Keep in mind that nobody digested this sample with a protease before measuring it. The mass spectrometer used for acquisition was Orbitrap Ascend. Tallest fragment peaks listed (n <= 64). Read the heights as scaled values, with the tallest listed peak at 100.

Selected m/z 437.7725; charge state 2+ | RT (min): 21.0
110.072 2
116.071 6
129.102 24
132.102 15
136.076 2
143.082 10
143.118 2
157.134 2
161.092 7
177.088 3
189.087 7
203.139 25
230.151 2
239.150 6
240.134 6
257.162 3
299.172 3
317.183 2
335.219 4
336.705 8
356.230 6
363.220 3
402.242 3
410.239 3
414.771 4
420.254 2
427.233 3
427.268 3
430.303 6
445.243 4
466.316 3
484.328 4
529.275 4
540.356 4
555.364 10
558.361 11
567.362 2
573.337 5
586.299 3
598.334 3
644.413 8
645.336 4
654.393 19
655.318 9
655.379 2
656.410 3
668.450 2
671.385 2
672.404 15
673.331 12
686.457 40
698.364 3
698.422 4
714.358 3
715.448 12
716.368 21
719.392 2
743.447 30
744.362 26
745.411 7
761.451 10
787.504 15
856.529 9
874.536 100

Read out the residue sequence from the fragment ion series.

The precursor at m/z 437.7725, charge 2+, has a neutral mass of 873.530 Da.

y ladder, read from the C-terminal end, beginning with water plus a proton (19.018):
y1 132.102: +113.084 = L/I
y2 203.139: +71.037 = A
y4 430.303: +227.164 = a gap consistent with K + V
y5 558.361: +128.058 = Q
y6 686.457: +128.096 = K
y7 787.504: +101.047 = T
Spacing between the final y ion and MH+: 87.03 = S

b series read N-terminus first; origin at a proton (1.007):
b2 189.087: +188.080 = a gap consistent with G + M, or S + T
b3 317.183: +128.096 = K
b4 445.243: +128.060 = Q
b5 573.337: +128.094 = K
b6 672.404: +99.067 = V
b7 743.447: +71.043 = A
Final b -> MH+ less water: 113.08 = L/I

The peptide STKQKVAL is the match, with a theoretical mass of 873.528 Da. These steps cannot tell L from I.

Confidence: secure
Matched peaks:
| m/z | ion |
|---|---|
| 874.536 | precursor |
| 686.457 | y6 |
| 743.447 | b7 |
| 203.139 | y2 |
| 654.393 | b6-H2O |
| 787.504 | y7 |
| 132.102 | y1 |
| 672.404 | b6 |
| 715.448 | a7 |
| 558.361 | y5 |
| 644.413 | a6 |
| 336.705 | b6 2+ |
| 189.087 | b2 |
| 161.092 | a2 |
| 356.230 | internal QKV |
| 430.303 | y4 |
| 573.337 | b5 |
| 335.219 | y6-NH3 2+ |
| 484.328 | internal KQKV |
| 445.243 | b4 |
| 363.220 | b7-H2O 2+ |
| 427.268 | internal QKVA |
| 299.172 | b3-H2O |
| 427.233 | b4-H2O |
| 317.183 | b3 |
| 655.379 | b6-NH3 |